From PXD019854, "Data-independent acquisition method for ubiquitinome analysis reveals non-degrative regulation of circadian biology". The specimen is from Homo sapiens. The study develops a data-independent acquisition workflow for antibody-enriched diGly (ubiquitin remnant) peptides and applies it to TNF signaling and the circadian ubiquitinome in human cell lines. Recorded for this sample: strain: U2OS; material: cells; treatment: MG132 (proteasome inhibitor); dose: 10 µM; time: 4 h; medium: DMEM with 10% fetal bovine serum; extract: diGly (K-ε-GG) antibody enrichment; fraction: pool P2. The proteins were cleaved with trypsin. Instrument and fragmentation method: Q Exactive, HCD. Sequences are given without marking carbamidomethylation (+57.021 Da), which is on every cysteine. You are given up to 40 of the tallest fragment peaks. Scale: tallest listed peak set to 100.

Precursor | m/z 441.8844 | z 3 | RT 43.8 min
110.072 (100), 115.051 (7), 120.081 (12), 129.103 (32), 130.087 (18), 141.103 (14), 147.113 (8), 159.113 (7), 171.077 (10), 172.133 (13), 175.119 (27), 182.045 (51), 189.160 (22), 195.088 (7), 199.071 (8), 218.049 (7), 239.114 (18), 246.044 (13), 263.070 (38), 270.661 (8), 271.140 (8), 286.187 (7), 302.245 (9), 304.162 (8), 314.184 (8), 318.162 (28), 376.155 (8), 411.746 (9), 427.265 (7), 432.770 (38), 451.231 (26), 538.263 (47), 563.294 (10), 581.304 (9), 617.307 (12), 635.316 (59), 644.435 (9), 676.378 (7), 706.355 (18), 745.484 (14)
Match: DM[Oxidation]LK[GG]APSFER
ID confidence: 99%
Could also be: none found
Modifications: oxidation on M2 and a diglycine remnant of ubiquitin on K4
Elemental formula: C56H90N16O19S
Theoretical neutral mass: 1322.6289 Da
Precursor mass error: +1.9 ppm
Explained intensity: 39%
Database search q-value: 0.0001
From protein: Probable C-mannosyltransferase DPY19L4 (DPY19L4, Q7Z388)
Location: 105-114
Order not fixed by the main ion series: D1-M2
Peaks accounted for: imm. F at 120.081, y1 at 175.119, b2-CH4SO at 199.071, b2 at 263.070, y2 at 304.162, y5++ at 318.162, b3 at 376.155, internal LK[GG]A at 427.265, y3 at 451.231, y4 at 538.263, y5-H2O at 617.307, y5 at 635.316, y6 at 706.355